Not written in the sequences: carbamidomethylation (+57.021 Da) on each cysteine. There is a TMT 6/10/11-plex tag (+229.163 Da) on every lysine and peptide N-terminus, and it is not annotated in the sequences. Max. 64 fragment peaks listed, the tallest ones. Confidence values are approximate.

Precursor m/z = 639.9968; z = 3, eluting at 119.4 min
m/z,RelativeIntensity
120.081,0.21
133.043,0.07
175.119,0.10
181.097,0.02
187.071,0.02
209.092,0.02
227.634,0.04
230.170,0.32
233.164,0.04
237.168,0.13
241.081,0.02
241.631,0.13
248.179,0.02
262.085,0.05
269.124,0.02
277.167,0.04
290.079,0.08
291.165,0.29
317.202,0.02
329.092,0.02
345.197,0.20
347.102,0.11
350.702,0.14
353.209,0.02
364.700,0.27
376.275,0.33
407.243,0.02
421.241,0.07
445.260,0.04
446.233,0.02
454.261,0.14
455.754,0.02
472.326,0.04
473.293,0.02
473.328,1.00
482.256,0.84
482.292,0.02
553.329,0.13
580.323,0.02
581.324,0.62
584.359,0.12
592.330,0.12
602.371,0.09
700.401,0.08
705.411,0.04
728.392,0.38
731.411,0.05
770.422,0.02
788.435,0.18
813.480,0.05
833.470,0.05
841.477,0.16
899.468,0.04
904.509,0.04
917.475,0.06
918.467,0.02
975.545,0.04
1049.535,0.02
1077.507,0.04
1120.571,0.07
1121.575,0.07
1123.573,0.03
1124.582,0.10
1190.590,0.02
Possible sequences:
  DHVFLCEGEEPK [99%]
Precursor mass error: -1.2 ppm
Bond coverage: 11 of 11
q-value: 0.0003
Protein match: Jupiter microtubule associated homolog 2 (JPT2, Q9H910)
Location: 113-124
Protein's organism: Homo sapiens
Neutral mass: 1916.969 Da
Ion assignments: 473.33 y2 | 482.26 b2 | 581.32 b3 | 728.39 b4 | 376.28 y1 | 230.17 intact tag | 291.17 b3^2 | 364.70 b4^2 | 120.08 imm F | 345.20 b1 | 788.44 y5 | 841.48 b5 | 454.26 a2 | 237.17 y2^2 | 553.33 a3 | 241.63 b2^2 | 584.36 y3-H2O | 347.10 int. CEG | 602.37 y3 | 290.08 int. CE | 700.40 a4 | 133.04 imm C(cam) | 421.24 b5^2 | 917.48 y6 | 813.48 a5 | 731.41 y4 | 262.09 int. CE-CO | 1077.51 y7 | 899.47 y6-H2O | 187.07 int. EG | 770.42 y5-H2O | 317.20 a1 | 1190.59 y8 | 329.09 int. CEG-H2O

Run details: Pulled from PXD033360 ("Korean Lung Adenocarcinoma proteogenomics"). Sample from Homo sapiens. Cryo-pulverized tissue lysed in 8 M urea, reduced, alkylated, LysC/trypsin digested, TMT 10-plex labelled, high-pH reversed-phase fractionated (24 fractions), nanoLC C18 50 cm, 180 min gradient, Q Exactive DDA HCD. enzyme=trypsin. The measurements used Q Exactive as the mass spectrometer and HCD for fragmentation.